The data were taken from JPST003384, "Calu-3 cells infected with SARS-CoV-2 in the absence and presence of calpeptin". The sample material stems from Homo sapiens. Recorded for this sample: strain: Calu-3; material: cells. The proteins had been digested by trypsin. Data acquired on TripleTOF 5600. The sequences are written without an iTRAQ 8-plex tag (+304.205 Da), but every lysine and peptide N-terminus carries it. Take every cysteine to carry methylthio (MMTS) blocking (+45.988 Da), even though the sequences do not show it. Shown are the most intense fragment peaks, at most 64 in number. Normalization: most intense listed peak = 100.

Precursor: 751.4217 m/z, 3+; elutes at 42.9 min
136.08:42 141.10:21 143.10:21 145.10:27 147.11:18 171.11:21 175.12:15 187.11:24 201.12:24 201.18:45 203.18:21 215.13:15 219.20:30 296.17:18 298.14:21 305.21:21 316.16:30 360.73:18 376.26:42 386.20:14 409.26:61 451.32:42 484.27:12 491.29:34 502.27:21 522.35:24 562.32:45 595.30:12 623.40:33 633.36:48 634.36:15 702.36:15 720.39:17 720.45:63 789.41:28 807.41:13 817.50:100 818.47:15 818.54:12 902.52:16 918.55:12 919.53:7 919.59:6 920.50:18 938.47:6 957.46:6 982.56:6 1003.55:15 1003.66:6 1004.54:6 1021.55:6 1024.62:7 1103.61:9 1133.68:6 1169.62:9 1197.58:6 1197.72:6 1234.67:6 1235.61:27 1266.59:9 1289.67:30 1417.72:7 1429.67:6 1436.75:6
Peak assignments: 305.21 is intact tag | 360.73 is y4++ | 409.26 is y5++ | 451.32 is y1+ | 522.35 is y2+ | 562.32 is b3+ | 623.40 is y3+ | 702.36 is b5-H2O+ | 720.39 is b5+ | 720.45 is y4+ | 789.41 is b6-H2O+ | 807.41 is b6+ | 817.50 is y5+ | 918.55 is y6+ | 920.50 is b7+ | 1003.55 is b8-H2O+ | 1021.55 is b8+ | 1417.72 is b12-H2O+
Peptide: ADAASSLTVDVTPPTAK (very strong)
Modifications: only the fixed ones
Formula: C84[13C]14H166N24[15N]2O33
Calculated monoisotopic mass: 2251.2521 Da
Precursor error: -3.9 ppm
Bonds covered: 11 of 16
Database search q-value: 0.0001
From protein: Golgi reassembly-stacking protein 2 (GORASP2, Q9H8Y8)
Protein positions: 404-420
Organism: Homo sapiens
Order not shown by the fragments: A1-A3, A4-S5, V9-V11